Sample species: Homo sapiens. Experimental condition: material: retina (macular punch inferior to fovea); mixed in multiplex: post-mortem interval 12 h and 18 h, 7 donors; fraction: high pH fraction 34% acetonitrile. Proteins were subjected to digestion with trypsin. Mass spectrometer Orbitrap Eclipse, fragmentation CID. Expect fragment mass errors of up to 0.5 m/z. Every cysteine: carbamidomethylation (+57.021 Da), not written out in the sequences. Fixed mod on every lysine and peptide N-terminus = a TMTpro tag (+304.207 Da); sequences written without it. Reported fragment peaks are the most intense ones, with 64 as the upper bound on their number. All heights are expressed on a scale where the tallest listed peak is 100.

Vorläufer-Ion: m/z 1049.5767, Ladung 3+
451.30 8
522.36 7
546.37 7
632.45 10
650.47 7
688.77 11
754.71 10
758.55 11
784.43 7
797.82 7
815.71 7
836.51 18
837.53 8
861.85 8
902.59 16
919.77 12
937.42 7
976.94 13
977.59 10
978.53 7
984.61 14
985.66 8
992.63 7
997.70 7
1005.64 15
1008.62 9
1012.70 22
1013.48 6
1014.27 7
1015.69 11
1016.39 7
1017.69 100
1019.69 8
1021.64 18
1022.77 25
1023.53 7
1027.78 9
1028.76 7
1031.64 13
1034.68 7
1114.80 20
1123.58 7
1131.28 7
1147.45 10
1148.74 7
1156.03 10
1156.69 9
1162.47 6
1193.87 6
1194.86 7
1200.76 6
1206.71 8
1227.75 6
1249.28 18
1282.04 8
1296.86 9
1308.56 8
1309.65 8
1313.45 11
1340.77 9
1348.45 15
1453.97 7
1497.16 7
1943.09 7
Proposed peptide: KGDILQIMSQDDATWWQAK, probability 99%
Formula: C123[13C]21H227N29[15N]6O40S
Calculated mass: 3145.7052 Da
Intensity explained: 32%
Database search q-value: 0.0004
Organism: Homo sapiens
Residues the ladder does not order: K1-M8, S9-D11, T14-W15
Marked peaks:
mz,ion
451.30,y1+
522.36,y2+
632.45,b6++ or y3-H2O+
650.47,y3+
754.71,b8++
836.51,y4+
837.53,y4+ isotope
919.77,b11++
976.94,b12++
997.70,y14-H2O++
1005.64,y5-NH3+ or b4-NH3+
1012.70,b13++
1022.77,b4+ or y5+
1123.58,y6+
1147.45,b15-H2O++
1156.03,b15++
1194.86,y7+
1249.28,b16++
1313.45,b17++